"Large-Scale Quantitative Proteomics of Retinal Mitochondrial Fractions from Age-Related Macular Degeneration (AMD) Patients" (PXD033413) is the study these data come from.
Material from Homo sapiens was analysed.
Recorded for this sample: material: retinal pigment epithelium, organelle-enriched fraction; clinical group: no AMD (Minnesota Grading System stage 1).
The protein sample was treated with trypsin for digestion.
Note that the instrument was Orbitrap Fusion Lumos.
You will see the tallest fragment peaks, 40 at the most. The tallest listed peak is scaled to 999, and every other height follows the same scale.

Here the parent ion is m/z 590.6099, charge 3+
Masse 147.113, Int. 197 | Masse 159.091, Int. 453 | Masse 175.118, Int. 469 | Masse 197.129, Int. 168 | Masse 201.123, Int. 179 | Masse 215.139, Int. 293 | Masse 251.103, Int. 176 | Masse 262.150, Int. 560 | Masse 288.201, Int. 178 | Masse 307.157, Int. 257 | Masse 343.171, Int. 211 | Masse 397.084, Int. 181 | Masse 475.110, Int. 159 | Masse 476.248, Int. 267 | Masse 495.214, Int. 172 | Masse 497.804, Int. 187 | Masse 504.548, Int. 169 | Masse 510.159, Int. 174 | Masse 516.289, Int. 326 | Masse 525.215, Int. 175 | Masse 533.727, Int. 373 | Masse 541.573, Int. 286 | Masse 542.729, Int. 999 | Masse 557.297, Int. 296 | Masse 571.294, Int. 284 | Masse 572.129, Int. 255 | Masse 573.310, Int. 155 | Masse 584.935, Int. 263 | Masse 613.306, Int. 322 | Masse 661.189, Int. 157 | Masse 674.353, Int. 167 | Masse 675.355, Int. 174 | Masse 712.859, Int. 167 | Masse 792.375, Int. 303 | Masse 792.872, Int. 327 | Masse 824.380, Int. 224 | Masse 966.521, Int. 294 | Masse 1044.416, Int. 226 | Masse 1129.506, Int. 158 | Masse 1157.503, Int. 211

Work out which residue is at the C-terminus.
Arginine (R).

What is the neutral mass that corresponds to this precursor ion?
1768.808 Da, i.e. (m/z − 1.00728) × 3.

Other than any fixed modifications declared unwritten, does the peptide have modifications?
Yes, it bears carbamidomethylation on C2.

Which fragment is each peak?
Imm-W: 159.09
y1: 175.12
y2: 262.15
y5^2+: 307.16
y4: 476.25
parent-17^3+: 584.94
y5: 613.31
y12^2+: 792.38
y12^2+ iso1: 792.87
b7: 1044.42
b8: 1157.50

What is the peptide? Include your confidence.
1. WC[+57.0215]ERPEWIHVDSR, probability 0.99

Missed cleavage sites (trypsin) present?
No missed sites.